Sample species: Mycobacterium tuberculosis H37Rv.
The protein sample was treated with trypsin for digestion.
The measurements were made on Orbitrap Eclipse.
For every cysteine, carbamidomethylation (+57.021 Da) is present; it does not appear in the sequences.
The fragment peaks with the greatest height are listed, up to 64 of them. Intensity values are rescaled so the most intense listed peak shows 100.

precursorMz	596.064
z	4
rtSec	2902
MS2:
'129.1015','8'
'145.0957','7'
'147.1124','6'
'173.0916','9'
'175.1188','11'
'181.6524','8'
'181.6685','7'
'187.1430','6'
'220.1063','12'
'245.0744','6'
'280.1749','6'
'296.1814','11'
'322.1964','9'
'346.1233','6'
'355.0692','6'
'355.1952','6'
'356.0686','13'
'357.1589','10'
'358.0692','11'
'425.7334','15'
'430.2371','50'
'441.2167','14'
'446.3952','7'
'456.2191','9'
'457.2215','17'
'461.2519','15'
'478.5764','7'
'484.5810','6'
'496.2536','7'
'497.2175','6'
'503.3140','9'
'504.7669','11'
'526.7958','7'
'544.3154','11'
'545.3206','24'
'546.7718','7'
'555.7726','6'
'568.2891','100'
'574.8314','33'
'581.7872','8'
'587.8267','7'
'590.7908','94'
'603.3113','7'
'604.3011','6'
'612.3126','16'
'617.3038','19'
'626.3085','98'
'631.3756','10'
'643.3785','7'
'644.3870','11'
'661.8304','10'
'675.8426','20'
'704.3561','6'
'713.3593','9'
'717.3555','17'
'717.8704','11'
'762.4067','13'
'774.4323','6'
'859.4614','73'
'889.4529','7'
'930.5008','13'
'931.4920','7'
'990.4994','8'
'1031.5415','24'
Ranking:
- KRGAHTGAAASGDAVTAPMQGTVVK (confidence 0.99)
PTMs: none
Formula: C99H169N33O33S
Intensity explained: 53%
Bonds covered: 12 of 24
Protein's organism: Mycobacterium tuberculosis
Stretches of unproven order: K1-A9, G12-D13, G21-V24
Fragment ions:
y1+	147.1124
y5+	503.3140
y6+	631.3756
y7+	762.4067
y8+	859.4614
y8++	430.2371
y9+	930.5008
y10+	1031.5415
b9++	425.7334
b10++	461.2519
b11++	504.7669
b13++	590.7908
b14++	626.3085
b15++	675.8426
b16+++	484.5810
y1-H2O+	129.1015
b11-NH3++	496.2536
b13-H2O++	581.7872
b14-H2O++	617.3038
b16-H2O++	717.3555
int. TA-CO	145.0957
int. TA	173.0916
int. PMQ	357.1589